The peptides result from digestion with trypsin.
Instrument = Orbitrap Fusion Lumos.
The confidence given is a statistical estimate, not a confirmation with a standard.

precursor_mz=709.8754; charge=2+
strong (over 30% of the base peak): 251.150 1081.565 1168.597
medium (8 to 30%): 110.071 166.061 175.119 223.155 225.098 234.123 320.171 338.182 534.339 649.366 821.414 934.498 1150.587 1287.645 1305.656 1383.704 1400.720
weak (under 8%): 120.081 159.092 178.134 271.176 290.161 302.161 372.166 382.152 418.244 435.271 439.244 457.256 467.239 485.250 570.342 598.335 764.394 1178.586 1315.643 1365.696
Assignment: LHSFLGDDVFLR
Confidence in the match: secure
Modified residues: none
Mass error: +0.6 ppm
Explained intensity: 85%
Bonds covered: 10 of 11
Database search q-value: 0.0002
Order not fixed by the main ion series: F10-L11
Ions assigned:
175.119 → y1
435.271 → y3
534.339 → y4
649.366 → y5
764.394 → y6
821.414 → y7
934.498 → y8
1081.565 → y9
1168.597 → y10
1305.656 → y11
251.150 → b2
338.182 → b3
485.250 → b4
598.335 → b5
271.176 → y2-NH3
418.244 → y3-NH3
1150.587 → y10-H2O
1287.645 → y11-H2O
320.171 → b3-H2O
467.239 → b4-H2O
223.155 → a2
457.256 → a4
570.342 → a5
225.098 → int. HS
372.166 → int. HSF
110.071 → imm(H)
120.081 → imm(F)